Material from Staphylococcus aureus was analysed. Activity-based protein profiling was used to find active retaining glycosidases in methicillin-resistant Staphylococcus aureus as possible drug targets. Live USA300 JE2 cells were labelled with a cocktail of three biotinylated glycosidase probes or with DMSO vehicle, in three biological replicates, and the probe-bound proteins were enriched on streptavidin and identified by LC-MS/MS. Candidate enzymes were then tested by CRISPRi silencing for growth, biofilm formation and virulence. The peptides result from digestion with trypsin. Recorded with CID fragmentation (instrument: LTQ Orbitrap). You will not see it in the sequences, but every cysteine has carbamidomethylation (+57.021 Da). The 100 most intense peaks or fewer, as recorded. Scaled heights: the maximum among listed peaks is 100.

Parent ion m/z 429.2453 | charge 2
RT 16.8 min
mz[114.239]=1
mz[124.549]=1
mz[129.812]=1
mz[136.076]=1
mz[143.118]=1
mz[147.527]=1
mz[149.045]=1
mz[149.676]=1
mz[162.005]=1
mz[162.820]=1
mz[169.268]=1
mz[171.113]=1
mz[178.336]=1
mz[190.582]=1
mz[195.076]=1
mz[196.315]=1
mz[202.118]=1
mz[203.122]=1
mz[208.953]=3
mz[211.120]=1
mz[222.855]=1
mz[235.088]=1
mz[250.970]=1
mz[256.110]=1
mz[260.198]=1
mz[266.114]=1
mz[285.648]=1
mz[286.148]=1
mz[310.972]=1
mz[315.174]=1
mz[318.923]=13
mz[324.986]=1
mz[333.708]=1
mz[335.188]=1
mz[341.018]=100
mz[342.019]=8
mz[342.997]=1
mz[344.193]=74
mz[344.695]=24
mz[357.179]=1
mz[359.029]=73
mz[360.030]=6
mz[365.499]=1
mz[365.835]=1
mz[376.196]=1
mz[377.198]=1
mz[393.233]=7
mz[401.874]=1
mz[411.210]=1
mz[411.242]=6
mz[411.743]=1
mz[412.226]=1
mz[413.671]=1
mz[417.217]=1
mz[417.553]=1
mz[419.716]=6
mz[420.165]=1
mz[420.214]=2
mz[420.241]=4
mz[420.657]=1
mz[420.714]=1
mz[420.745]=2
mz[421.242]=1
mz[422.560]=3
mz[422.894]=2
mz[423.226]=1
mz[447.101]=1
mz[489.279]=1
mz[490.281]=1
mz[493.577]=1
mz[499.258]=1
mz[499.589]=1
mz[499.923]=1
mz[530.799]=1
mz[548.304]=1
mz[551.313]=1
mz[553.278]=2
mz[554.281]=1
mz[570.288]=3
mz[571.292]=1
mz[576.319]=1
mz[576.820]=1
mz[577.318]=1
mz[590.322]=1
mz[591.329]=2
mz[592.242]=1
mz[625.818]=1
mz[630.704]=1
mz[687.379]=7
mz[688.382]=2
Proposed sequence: GIPTSNLR [0.85]; other [0.15]
Formula: C36H64N12O12
Theoretical neutral mass: 856.4767 Da
Bond coverage: 4 of 7
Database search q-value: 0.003
Protein's organism: Staphylococcus aureus
Observed mass: 856.476 Da
Order taken from the database: G1-I2, S5-N6, L7-R8
Fragment matches:
143.118	a2
171.113	b2
335.188	y6-H2O²⁺
344.193	y6²⁺
344.695	y6²⁺ iso1
420.241	parent-H2O²⁺
420.745	parent-H2O²⁺ iso1
421.242	parent-H2O²⁺ iso2
489.279	y4
490.281	y4 iso1
570.288	b6
571.292	b6 iso1
590.322	y5
687.379	y6
688.382	y6 iso1